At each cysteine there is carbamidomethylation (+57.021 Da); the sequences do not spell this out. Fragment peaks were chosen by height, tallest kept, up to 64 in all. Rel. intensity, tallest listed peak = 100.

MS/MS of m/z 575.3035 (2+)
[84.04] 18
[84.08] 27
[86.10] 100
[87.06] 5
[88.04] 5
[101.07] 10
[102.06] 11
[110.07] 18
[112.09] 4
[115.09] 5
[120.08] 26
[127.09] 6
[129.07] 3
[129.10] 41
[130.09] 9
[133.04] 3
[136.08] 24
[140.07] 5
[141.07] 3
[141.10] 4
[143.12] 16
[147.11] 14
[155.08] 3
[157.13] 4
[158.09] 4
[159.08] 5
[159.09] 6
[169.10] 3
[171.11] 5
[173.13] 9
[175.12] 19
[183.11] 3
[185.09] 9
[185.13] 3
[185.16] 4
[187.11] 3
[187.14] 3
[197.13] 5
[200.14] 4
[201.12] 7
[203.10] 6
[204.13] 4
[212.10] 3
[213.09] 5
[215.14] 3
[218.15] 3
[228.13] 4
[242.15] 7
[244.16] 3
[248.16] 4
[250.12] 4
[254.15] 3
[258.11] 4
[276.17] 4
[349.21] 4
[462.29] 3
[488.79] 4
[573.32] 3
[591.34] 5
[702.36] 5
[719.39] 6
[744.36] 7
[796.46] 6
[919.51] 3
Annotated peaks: 84.04 = imm. E-18, 84.08 = imm. K-17, 86.10 = imm. L/I, 101.07 = imm. Q, 102.06 = a1, 129.10 = y1-18, 130.09 = y1-17, 147.11 = y1, 203.10 = a2, 213.09 = b2-18, 248.16 = y2, 349.21 = y3, 462.29 = y4, 573.32 = y5-18, 591.34 = y5, 702.36 = y6-17, 719.39 = y6, 919.51 = y8
Assignment: ETSLQELTTK
Certainty: 0.99
Close rivals: none close
Precursor error: -0.0 ppm; Bonds covered: 7 of 9; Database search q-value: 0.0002; From protein: E3 ubiquitin protein ligase (PHATRDRAFT_50465, B7GE72); Position in protein: 478-487; Precursor neutral mass: 1148.592 Da; Order not fixed by the main ion series: E1-T2, S3-L4

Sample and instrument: The material is from Phaeodactylum tricornutum. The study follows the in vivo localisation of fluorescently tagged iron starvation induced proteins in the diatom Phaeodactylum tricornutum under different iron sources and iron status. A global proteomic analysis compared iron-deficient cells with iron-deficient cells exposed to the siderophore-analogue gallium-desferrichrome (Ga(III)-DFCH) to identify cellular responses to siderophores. Cells grown in Mf medium, then 3 days iron-deficient ± 1 µM Ga(III)-DFCH; sonication with digitonin, acetone precipitation, trypsin digestion, ZipTip desalting; nanoLC C18 50 cm, 2 h gradient, Q Exactive Plus, HCD Top20 DDA. Experimental condition: material: cells. Cleavage enzyme: trypsin. These spectra were measured on Q Exactive Plus.